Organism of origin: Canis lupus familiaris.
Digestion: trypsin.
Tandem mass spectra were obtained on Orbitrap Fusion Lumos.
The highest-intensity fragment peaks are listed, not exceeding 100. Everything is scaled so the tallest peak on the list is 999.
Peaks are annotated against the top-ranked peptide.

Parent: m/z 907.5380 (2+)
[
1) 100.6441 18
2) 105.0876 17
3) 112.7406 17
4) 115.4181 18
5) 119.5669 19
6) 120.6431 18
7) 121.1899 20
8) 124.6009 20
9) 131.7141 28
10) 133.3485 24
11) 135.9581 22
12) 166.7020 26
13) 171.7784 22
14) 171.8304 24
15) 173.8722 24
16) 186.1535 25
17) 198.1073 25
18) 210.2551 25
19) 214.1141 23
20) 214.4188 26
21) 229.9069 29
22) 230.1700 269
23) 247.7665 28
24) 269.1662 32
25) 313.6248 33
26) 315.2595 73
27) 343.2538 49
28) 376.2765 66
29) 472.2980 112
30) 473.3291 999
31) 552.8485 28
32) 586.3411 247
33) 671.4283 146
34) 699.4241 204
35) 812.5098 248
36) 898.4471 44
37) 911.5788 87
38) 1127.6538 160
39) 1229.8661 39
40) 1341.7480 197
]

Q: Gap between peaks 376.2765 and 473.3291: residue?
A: The gap comes to 97.0526. The residue that fits is proline (P), residue mass 97.0528.

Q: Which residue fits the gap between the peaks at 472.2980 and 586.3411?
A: Between the peaks lies a gap of 114.0431, matching asparagine (N), for which the residue mass is 114.0429.

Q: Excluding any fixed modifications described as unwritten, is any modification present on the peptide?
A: Yes, the following: a TMT 6/10/11-plex tag on the N-terminus and a TMT 6/10/11-plex tag on K12.

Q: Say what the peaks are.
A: 376.2765 is y1, 473.3291 is y2, 343.2538 is b1, 472.2980 is b2, 586.3411 is b3, 699.4241 is b4, 812.5098 is b5, 911.5788 is b6, 1127.6538 is b8, 1341.7480 is b10, 315.2595 is a1, 671.4283 is a4, 230.1700 is tag ion

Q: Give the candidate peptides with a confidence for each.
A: (+229.16)-LENIIVTDVDPK(+229.16) - near certain, 99%

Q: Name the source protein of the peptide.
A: Vacuolar protein sorting 13 homolog C (VPS13C, A0A8C0MZ44), residues 1128 to 1139.

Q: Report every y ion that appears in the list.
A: y1 and y2.

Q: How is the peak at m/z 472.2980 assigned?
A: m/z 472.2980 is assigned as b2, that is, the first 2 residues (LE), charge 1+.